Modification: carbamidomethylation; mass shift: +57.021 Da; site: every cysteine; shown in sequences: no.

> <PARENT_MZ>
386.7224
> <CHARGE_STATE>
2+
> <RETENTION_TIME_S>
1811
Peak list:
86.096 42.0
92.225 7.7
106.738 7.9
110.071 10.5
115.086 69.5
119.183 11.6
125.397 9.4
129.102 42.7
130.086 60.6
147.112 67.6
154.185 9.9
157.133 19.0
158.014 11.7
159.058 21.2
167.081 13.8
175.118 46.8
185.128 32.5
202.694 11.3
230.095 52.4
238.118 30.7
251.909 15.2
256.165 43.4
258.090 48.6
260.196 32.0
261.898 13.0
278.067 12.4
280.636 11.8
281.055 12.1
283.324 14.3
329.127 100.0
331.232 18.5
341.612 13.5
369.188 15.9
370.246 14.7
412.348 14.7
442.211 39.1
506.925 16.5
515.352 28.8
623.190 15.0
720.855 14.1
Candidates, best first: {"(+26)-ACALALK": 0.90}
Modified residues: an acetaldehyde adduct on the N-terminus
Monoisotopic mass: 771.4313 Da
Precursor mass error: -1.4 ppm
Share of listed intensity explained: 58%
Backbone bonds with an ion: 5 of 6
Species: Flavobacterium johnsoniae
Measured neutral mass: 771.430 Da
Fragment annotation: {"y1": 147.11, "y2": 260.20, "y3": 331.23, "y5": 515.35, "b2": 258.09, "b3": 329.13, "b4": 442.21, "y1-H2O": 129.10, "y1-NH3": 130.09, "a2": 230.10, "int AL-CO": 157.13, "int AL": 185.13, "int ALA": 256.17, "L/I immonium": 86.10}

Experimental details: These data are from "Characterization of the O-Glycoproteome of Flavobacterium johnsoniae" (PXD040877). The sample originates from Flavobacterium johnsoniae UW101. The sample: strain: UW101; extract: SDS-PAGE gel bands, trypsin digest. Proteolysis was carried out with trypsin. For these measurements the instrument was Orbitrap Fusion Lumos.